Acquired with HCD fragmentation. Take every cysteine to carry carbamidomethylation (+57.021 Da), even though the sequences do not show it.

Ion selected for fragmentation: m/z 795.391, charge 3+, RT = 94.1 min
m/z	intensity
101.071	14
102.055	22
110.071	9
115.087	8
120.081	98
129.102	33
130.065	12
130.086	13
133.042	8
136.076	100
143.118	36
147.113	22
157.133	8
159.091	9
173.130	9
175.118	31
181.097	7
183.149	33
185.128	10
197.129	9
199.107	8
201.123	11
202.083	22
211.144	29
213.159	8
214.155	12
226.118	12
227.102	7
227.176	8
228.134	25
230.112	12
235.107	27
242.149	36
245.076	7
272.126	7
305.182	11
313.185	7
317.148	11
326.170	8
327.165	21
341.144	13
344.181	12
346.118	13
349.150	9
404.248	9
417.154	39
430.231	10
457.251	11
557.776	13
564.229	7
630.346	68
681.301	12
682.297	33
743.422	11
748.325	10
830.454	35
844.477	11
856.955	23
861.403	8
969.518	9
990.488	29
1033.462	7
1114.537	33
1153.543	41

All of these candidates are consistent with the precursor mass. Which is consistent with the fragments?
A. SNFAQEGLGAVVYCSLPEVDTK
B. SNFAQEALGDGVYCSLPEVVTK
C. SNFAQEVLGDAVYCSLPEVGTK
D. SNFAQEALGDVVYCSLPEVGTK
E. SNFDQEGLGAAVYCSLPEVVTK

D = SNFAQEALGDVVYCSLPEVGTK. Matched ions (b and y): 3 for A, 6 for B, 10 for C, 13 for D and 3 for E.

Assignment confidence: 0.90
Peak labels:
  136.076 imm(Y)
  120.081 imm(F)
  630.346 y6
  1153.543 y10
  242.149 internal ALG
  830.454 y8
  183.149 internal LP-28
  1114.537 b11-18
  129.102 y1-18
  211.144 internal LP
  990.488 y9
  147.113 y1
  202.083 b2
  102.055 imm(E)
  101.071 imm(Q)
  130.086 y1-17
  305.182 y3
  201.123 internal SL
  743.422 y7
  748.325 b7
  185.128 internal AL
  173.130 internal SL-28
  349.150 b3
  404.248 y4
  157.133 internal AL-28
  861.403 b8
  133.042 imm(C(cam))
  199.107 internal PE-28
  326.170 internal PEV
  1033.462 b10
  227.102 internal PE
  272.126 internal GDV